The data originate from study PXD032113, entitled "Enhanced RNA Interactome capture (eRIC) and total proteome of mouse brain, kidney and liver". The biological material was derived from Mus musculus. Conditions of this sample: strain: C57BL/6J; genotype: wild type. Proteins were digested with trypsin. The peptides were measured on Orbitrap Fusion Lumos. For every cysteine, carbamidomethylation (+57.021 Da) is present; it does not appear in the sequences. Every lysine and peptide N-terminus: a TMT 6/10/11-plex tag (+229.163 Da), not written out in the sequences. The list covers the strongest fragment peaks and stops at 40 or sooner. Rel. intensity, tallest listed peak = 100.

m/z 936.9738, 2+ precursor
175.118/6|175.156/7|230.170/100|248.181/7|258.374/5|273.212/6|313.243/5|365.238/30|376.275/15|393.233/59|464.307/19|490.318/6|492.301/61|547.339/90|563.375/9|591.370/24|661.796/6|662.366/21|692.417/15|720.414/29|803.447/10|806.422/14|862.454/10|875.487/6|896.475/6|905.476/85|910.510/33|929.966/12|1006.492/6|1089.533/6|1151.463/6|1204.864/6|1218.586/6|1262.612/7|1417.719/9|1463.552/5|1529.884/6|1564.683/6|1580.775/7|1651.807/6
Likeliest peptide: YVVEM(ox)AEGSN(deam)GNK
Posterior probability: 99%
Alternative assignments: none in contention
Elemental formula: C74[13C]8H131N17[15N]2O28S
Cleavages seen: 10 of 12
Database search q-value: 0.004
Taxon: Mus musculus
Neutral mass: 1871.933 Da
Order not shown by the fragments: A6-E7, G8-S9
Interpreted peaks: [(230.170, "tag ion"), (365.238, "a1"), (376.275, "y1"), (393.233, "b1"), (464.307, "a2"), (490.318, "y2"), (492.301, "b2"), (547.339, "y3"), (563.375, "a3"), (591.370, "b3"), (662.366, "y4"), (692.417, "a4"), (720.414, "b4"), (803.447, "b5-CH4SO"), (806.422, "y6"), (1006.492, "y8"), (1089.533, "y9-CH4SO"), (1218.586, "y10-CH4SO"), (1262.612, "b10-CH4SO")]